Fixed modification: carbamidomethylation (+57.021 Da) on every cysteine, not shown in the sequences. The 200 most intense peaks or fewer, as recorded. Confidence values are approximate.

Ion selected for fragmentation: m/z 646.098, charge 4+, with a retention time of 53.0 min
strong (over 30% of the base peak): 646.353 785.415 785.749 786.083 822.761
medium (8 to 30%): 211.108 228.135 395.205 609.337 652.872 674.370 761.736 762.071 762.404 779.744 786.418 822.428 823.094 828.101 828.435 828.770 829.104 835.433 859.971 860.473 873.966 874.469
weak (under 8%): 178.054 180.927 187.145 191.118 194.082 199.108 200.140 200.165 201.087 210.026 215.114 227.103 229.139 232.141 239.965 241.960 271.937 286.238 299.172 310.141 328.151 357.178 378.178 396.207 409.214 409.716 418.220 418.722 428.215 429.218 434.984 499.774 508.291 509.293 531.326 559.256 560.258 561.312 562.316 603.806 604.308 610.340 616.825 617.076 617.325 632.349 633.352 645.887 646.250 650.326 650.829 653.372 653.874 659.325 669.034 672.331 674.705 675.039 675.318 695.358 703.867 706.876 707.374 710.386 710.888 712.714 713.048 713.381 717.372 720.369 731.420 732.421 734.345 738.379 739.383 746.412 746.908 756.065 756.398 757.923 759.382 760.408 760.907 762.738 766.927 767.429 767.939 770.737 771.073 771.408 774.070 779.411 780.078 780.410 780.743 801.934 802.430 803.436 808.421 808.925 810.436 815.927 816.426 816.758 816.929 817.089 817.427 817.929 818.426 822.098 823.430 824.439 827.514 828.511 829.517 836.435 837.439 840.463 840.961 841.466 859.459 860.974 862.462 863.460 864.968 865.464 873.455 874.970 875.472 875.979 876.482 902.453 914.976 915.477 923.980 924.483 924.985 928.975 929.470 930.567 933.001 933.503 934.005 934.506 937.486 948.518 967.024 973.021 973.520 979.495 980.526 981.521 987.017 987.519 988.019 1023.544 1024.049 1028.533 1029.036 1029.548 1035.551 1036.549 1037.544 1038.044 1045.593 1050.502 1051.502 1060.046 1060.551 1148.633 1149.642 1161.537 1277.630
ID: VQAFDRNAFLDRLSLPETIYGR (near certain)
Modifications: none
Molecular formula: C116H181N33O34
Backbone bonds with an ion: 19 of 21
Source protein: Uncharacterized protein (NITINOP_2473, A0A0S4KTS7)
Protein positions: 51-72
Protein's organism: Candidatus Nitrospira
Stretches of unproven order: N7-A8, G21-R22
Assigned peaks: 199.108 = PE-CO internal | 200.140 = a2 | 211.108 = b2-NH3 | 215.114 = y2-NH3 | 227.103 = PE internal | 228.135 = b2 | 229.139 = b2 isotope | 232.141 = y2 | 299.172 = b3 | 310.141 = PET-H2O internal | 328.151 = PET internal | 378.178 = y3-NH3 | 395.205 = y3 | 396.207 = y3 isotope | 409.214 = y7-H2O 2+ | 409.716 = y7-H2O 2+ isotope | 418.220 = y7 2+ | 418.722 = y7 2+ isotope | 508.291 = y4 | 509.293 = y4 isotope | 609.337 = y5 | 610.340 = y5 isotope | 652.872 = y11 2+ | 653.372 = y11 2+ isotope | 653.874 = y11 2+ 2nd isotope | 674.370 = y17 3+ | 674.705 = y17 3+ isotope | 675.039 = y17 3+ 2nd isotope | 710.386 = y12 2+ | 710.888 = y12 2+ isotope | 712.714 = y18 3+ | 713.048 = y18 3+ isotope | 713.381 = y18 3+ 2nd isotope | 717.372 = b6 | 720.369 = y6-H2O | 738.379 = y6 | 739.383 = y6 isotope | 757.923 = y13-H2O 2+ | 761.736 = y19 3+ | 762.071 = y19 3+ isotope | 762.404 = y19 3+ 2nd isotope | 762.738 = y19 3+ 3rd isotope | 766.927 = y13 2+ | 767.429 = y13 2+ isotope | 785.415 = y20 3+ | 785.749 = y20 3+ isotope | 786.083 = y20 3+ 2nd isotope | 786.418 = y20 3+ 3rd isotope | 808.421 = b14-H2O 2+ | 808.925 = b14-H2O 2+ isotope | 817.427 = b14 2+ | 817.929 = b14 2+ isotope | 818.426 = b14 2+ 2nd isotope | 828.101 = y21 3+ | 828.435 = y21 3+ isotope | 828.770 = y21 3+ 2nd isotope | 829.104 = y21 3+ 3rd isotope | 835.433 = y7 | 836.435 = y7 isotope | 837.439 = y7 2nd isotope | 840.463 = y14 2+ | 840.961 = y14 2+ isotope | 841.466 = y14 2+ 2nd isotope | 864.968 = b15-H2O 2+ | 865.464 = b15-NH3 2+ | 873.966 = b15 2+ | 874.469 = b15 2+ isotope | 874.970 = b15 2+ 2nd isotope | 875.472 = b15 2+ 3rd isotope | 902.453 = b8 | 924.483 = y16-NH3 2+ | 924.985 = y16-NH3 2+ isotope | 933.001 = y16 2+ | 933.503 = y16 2+ isotope | 934.005 = y16 2+ 2nd isotope | 934.506 = y16 2+ 3rd isotope | 948.518 = y8 | 987.017 = b17 2+ | 987.519 = b17 2+ isotope | 988.019 = b17 2+ 2nd isotope | 1028.533 = b18-H2O 2+ | 1029.036 = b18-H2O 2+ isotope | 1035.551 = y9 | 1036.549 = y9 isotope | 1037.544 = b18 2+ | 1038.044 = b18 2+ isotope | 1060.046 = y18-NH3 2+ | 1060.551 = y18-NH3 2+ isotope | 1148.633 = y10 | 1149.642 = y10 isotope | 1277.630 = b11

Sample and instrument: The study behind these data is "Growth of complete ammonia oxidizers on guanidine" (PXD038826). The sample comes from Candidatus Nitrospira inopinata. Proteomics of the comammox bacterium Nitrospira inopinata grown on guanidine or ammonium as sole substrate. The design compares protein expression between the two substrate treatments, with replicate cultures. Peptides were produced with trypsin as the protease. The instrument was Q Exactive HF, and the fragmentation method was HCD.